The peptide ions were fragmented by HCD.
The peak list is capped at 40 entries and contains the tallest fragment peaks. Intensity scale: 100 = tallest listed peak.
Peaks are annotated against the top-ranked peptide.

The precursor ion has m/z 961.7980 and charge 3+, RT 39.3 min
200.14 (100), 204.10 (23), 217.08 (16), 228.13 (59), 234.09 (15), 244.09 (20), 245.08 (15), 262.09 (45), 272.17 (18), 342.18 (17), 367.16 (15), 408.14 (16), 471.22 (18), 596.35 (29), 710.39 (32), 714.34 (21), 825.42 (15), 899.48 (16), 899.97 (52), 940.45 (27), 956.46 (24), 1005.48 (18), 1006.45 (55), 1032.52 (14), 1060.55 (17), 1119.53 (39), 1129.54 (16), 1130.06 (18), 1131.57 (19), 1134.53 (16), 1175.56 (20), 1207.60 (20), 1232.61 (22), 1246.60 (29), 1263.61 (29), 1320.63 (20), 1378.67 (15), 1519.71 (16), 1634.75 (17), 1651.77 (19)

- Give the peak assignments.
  {"a2": 200.14, "y2": 204.10, "b2": 228.13, "int NE": 244.09, "b3": 342.18, "y3": 367.16, "int DYE": 408.14, "b4": 471.22, "b6": 714.34, "b8": 1006.45, "b9": 1119.53, "y19-NH3++": 1134.53, "b10": 1232.61, "y11-NH3": 1246.60, "y12": 1378.67, "y14-NH3": 1634.75, "y14": 1651.77}

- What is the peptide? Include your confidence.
  NLNEKDYELLC(+57.02)LDGTRKPVEEYAN 0.99